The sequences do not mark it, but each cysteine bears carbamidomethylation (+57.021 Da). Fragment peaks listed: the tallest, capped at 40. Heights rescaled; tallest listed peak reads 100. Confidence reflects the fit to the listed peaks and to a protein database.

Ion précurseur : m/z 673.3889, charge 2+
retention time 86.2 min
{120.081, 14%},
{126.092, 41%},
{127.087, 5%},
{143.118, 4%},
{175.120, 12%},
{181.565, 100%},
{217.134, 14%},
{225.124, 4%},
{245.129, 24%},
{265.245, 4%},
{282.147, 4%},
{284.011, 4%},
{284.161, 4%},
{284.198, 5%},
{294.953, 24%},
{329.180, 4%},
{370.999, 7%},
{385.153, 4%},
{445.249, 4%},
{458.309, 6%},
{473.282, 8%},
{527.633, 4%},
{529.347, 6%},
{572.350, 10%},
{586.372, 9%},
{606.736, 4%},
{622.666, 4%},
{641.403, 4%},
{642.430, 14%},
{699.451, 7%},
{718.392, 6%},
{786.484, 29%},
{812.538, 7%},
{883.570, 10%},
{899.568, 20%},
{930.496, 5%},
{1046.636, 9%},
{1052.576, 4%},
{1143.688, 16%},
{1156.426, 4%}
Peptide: AMPFISLLK[Acetyl]QR (very strong, 99%)
Monoisotopic mass: 1344.7588 Da; Mass error: +3.3 ppm; Bonds covered: 8 of 10; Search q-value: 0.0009; Taxon: Saccharomyces cerevisiae; Measured neutral mass: 1344.763 Da
Matched peaks: 120.081: Imm-F; 126.092: Imm-K(ac)-NH3; 143.118: Imm-K(ac); 175.120: y1; 473.282: y3; 572.350: y9^2; 586.372: y4; 699.451: y5; 786.484: y6; 899.568: y7; 1046.636: y8; 1143.688: y9

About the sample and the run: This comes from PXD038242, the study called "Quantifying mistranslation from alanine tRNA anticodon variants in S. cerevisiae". The analysed material came from Saccharomyces cerevisiae. Experimental condition: material: cells; medium: medium lacking leucine and uracil. Protein digestion was performed with trypsin. Instrument and fragmentation method: Orbitrap Eclipse, HCD.